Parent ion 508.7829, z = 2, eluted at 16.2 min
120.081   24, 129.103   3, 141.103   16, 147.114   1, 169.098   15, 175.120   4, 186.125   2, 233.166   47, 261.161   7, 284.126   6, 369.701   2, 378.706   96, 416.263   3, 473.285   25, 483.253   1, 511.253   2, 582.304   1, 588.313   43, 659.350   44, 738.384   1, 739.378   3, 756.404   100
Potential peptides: {"FIPADGGIAR": "99%"}
Modified residues: none | Elemental formula: C46H73N13O13 | Monoisotopic mass: 1015.5451 Da | Bonds covered: 6 of 9 | Protein's organism: Acididesulfobacillus acetoxydans | Observed mass: 1015.551 Da | Residues the ladder does not order: F1-I2, G7-A9
Fragment assignments:
mz,ion
120.081,imm(F)
141.103,internal-PA-CO
169.098,internal-PA
175.120,y1
233.166,a2
261.161,b2
284.126,internal-PAD
369.701,y8-H2O^2
378.706,y8^2
416.263,y4
473.285,y5
511.253,internal-PADGGI
588.313,y6
659.350,y7
739.378,y8-NH3
756.404,y8

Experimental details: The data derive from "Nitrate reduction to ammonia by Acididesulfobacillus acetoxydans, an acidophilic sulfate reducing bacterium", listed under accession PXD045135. The sample material stems from Acididesulfobacillus acetoxydans. Sample conditions: strain: DSM 29876; material: cells; medium: anoxic basal medium with glycerol and yeast extract; time: mid-exponential phase; treatment: sulfate as electron acceptor (20 mM sulfate). Proteins were digested with trypsin. The fragmentation method was HCD, and the measurements were made on Orbitrap Exploris 480.